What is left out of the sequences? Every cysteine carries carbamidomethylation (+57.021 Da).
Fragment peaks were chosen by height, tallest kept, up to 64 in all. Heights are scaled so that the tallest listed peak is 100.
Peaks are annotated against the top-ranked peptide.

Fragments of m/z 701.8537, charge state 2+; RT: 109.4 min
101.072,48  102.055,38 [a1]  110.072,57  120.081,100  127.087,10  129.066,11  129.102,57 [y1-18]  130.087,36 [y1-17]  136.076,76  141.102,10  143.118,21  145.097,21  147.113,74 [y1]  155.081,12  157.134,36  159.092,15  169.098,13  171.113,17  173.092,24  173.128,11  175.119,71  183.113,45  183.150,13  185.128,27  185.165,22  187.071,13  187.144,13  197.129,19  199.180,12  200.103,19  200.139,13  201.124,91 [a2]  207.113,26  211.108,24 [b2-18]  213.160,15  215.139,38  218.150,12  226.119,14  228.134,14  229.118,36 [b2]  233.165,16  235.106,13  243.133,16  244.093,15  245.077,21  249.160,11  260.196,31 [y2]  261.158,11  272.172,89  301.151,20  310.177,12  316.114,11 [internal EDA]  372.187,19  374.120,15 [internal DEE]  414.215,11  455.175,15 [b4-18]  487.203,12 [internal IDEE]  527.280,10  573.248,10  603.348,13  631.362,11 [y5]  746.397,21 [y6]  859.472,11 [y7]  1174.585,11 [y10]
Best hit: EVEDAIDEEILK, probability 99%
Mods: none | Elemental formula: C60H99N13O25 | Mass error: +3.8 ppm | Intensity explained: 30% | Backbone bonds with an ion: 6 of 11 | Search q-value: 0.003 | Protein's organism: Caenorhabditis elegans | Neutral mass: 1401.693 Da | Termini: one end was not made by the enzyme

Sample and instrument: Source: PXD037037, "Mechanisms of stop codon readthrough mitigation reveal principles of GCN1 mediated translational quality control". Species listed for the study: Caenorhabditis elegans and Homo sapiens. Peptides were generated by digestion with trypsin. Acquisition details: instrument Q Exactive HF, fragmentation HCD.